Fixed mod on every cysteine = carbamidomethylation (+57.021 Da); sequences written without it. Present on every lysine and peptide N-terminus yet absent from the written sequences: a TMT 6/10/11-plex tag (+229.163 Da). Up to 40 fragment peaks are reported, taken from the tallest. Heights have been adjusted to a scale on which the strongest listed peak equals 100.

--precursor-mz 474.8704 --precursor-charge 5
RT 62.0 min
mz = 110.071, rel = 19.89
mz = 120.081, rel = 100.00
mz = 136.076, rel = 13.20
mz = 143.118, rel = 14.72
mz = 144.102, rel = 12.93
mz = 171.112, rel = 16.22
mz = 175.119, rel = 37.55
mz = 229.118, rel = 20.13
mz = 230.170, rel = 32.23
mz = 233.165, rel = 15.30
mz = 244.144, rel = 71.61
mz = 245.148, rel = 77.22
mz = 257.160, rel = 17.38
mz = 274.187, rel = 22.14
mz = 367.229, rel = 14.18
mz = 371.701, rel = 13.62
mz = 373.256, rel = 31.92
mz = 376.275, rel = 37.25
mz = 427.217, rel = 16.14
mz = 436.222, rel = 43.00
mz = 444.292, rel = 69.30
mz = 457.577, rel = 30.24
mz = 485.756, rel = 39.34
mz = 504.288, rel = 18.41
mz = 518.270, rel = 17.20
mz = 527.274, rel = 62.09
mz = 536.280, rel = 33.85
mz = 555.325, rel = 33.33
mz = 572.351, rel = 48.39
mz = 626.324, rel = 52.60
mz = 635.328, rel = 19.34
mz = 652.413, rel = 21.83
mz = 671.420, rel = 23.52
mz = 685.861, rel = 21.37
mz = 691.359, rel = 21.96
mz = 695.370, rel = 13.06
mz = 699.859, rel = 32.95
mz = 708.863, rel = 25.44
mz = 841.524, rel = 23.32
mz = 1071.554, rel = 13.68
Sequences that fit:
#1 HHHTEVTPTFIAVVQAVVR (99%)
Modified residues: only the fixed ones
Theoretical neutral mass: 2369.3171 Da
Mass error: -0.6 ppm
Intensity explained: 72%
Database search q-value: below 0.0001
Organism: Mus musculus
Observed mass: 2369.316 Da
Residues whose order the peaks leave open: H3-T4, P8-T9, A12-V13
Interpreted peaks: 120.081 is imm(F), 444.292 is y4, 527.274 is b7-H2O(2+), 626.324 is b9-H2O(2+), 572.351 is y5, 436.222 is b5(2+), 485.756 is b6(2+), 175.119 is y1, 536.280 is b7(2+), 555.325 is y5-NH3, 699.859 is b10-H2O(2+), 230.170 is intact tag, 373.256 is y3, 708.863 is b10(2+), 671.420 is y6, 841.524 is y8, 274.187 is y2, 229.118 is internal EV, 110.071 is imm(H), 635.328 is b9(2+), 504.288 is b2, 257.160 is y2-NH3, 171.112 is internal AV, 427.217 is b5-H2O(2+), 143.118 is internal AV-CO, 367.229 is b1, 1071.554 is b7, 371.701 is b4(2+)

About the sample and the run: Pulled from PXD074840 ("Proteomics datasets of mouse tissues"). The sample derives from Mus musculus. Recorded for this sample: strain: C57BL/6N; sex: male and female mixed in TMT set. Proteolytic enzyme: trypsin. Note that the data were acquired on Orbitrap Exploris 240 with HCD fragmentation.